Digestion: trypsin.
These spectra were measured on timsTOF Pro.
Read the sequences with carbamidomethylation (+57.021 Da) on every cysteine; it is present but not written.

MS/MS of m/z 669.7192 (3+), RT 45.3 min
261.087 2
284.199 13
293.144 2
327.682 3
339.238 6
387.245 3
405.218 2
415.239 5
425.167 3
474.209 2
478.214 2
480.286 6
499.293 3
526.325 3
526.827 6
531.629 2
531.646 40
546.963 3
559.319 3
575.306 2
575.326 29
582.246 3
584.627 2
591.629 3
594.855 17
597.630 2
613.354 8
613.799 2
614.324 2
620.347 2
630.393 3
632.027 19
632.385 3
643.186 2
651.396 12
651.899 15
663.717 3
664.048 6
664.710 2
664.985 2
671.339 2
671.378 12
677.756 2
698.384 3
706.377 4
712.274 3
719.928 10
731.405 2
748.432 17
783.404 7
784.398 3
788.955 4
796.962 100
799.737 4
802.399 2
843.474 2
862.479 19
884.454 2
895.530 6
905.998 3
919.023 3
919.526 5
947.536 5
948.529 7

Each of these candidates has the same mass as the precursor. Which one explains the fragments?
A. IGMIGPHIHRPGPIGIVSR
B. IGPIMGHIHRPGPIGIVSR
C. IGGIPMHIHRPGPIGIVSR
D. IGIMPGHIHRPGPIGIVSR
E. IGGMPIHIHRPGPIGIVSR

D, sequence IGIMPGHIHRPGPIGIVSR. Tally of matched b and y ions: 10 for A, 9 for B, 8 for C, 13 for D and 8 for E.

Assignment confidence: 0.99
Fragment annotation: 284.199 b3+; 387.245 a4+; 415.239 b4+; 526.325 y10++; 575.326 y16+++; 594.855 y11++; 632.027 y18+++; 651.396 y12++; 651.899 y12++ iso1; 663.717 prec-H2O+++; 664.048 prec-NH3+++; 698.384 PGHIHR internal; 706.377 b7+; 719.928 y13++; 748.432 y14++; 796.962 y15++; 862.479 y16++; 895.530 y9+; 919.023 y17++; 919.526 y17++ iso1; 947.536 y18++